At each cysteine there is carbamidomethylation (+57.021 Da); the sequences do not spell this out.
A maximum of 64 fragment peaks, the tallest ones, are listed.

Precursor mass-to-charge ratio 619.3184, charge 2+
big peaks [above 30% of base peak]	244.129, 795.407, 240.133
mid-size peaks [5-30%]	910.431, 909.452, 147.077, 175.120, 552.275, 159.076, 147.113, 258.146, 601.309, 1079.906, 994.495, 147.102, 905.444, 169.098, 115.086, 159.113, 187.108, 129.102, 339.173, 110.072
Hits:
- VSAANSRPPNPQ (very strong)
Formula: C51H84N18O18 | Monoisotopic mass: 1236.6211 Da | Explained intensity: 67% | Bond coverage: 7 of 11 | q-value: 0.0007 | Residues the ladder does not order: V1-S2, S6-R7, P8-N10
Peak labels: 147.077 -> y1; 159.076 -> internal-SA; 159.113 -> a2; 169.098 -> b2-H2O; 187.108 -> b2; 240.133 -> b3-H2O; 244.129 -> y2; 258.146 -> b3; 552.275 -> y5; 795.407 -> y7; 909.452 -> y8; 994.495 -> b10

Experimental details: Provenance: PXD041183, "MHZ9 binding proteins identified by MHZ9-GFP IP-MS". The sample was taken from Oryza sativa. Recorded for this sample: material: etiolated seedlings; treatment: ethylene; dose: 10 μL/L; time: 8 h ethylene, 2-day-old seedlings; extract: GFP-Trap immunoprecipitation. The protease here was trypsin. Analysis was carried out on Q Exactive.